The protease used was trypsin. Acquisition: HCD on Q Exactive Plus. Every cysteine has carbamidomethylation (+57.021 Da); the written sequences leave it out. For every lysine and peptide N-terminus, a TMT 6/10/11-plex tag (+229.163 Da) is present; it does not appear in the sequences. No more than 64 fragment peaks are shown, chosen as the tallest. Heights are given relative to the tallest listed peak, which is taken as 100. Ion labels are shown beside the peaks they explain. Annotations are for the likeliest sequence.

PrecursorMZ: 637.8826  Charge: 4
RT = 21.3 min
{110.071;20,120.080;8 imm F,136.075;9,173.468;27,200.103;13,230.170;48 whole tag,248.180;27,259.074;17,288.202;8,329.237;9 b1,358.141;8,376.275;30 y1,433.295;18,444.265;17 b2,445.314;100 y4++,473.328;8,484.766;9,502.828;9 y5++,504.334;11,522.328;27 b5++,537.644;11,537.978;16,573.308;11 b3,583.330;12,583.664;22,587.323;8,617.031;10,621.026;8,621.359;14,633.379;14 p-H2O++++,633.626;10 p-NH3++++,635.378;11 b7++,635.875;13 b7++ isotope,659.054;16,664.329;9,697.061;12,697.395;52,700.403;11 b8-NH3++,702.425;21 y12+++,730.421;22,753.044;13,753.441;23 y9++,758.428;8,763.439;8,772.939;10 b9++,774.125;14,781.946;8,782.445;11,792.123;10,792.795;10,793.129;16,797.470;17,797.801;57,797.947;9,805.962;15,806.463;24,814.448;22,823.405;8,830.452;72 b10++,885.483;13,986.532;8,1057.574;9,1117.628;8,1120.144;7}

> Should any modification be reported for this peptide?
Affirmative: deamidation on N10.

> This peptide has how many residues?
Number of residues: 14.

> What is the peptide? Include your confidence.
VDELKPEFQN[Deamidated]VGKK
Confidence: almost certain, 98%
Also possible: none

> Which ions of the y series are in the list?
y1, y4, y5, y9 and y12.